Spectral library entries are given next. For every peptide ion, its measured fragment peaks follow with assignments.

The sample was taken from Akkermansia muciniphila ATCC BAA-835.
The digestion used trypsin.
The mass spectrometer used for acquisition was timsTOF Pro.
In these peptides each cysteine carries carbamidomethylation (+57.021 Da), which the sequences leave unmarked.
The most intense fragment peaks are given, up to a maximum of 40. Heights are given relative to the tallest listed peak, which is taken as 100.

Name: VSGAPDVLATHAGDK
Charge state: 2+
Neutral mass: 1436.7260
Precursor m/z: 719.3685
No. mz Height ion
1 226.120 2 b3-H2O
2 244.129 3 b3
3 245.136 3
4 269.165 2
5 284.160 2
6 287.171 7 a4
7 312.149 3
8 312.160 2
9 315.169 4 b4
10 316.167 2
11 390.200 4 y4
12 411.223 2
13 412.217 2 b5
14 456.748 1
15 527.255 7
16 553.787 1
17 554.282 1
18 562.809 1
19 597.808 4 y12^2
20 598.314 4 y12^2 13C
21 605.326 1
22 622.313 1
23 624.287 1
24 624.332 2
25 628.300 8 y6
26 687.867 1
27 699.340 18 y7
28 734.382 2
29 739.397 3 b8
30 794.408 1 y8-H2O
31 810.435 1 b9
32 812.424 13 y8
33 911.500 3
34 977.456 1
35 1026.521 3 y10
36 1123.572 81 y11
37 1251.625 18 y13
38 1338.666 12 y14
39 1419.708 8
40 1437.732 100 p
ID confidence: 99%